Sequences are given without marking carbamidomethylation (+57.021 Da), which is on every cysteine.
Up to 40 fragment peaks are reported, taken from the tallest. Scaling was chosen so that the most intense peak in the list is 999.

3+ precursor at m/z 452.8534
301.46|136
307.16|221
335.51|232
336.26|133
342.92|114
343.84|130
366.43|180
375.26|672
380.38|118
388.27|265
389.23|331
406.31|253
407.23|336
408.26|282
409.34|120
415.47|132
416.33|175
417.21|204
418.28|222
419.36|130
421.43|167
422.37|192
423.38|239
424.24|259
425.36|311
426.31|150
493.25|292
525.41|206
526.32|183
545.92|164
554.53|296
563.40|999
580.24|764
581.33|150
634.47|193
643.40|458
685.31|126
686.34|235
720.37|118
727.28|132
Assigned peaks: [(307.16, "y2"), (389.23, "b6++"), (493.25, "y4"), (563.40, "y9++"), (580.24, "y5"), (581.33, "y5 isotope"), (643.40, "y10++"), (727.28, "y6")]
Proposed peptide: ACNHFFSGECK, firm
Mods: only the fixed ones | Chemical formula: C57H81N17O18S2 | Monoisotopic mass: 1355.5387 Da | Precursor mass error: -0.2 ppm | Matched intensity: 33% | Backbone bonds with an ion: 6 of 10

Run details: Sampled organism(s): Trypanosoma cruzi Dm28c. Recorded for this sample: strain: Dm28c; treatment: pull-down bait TcSub2. Digest: trypsin. Recorded on LTQ Orbitrap XL ETD. MS2 resolution: low (0.5 m/z tolerance).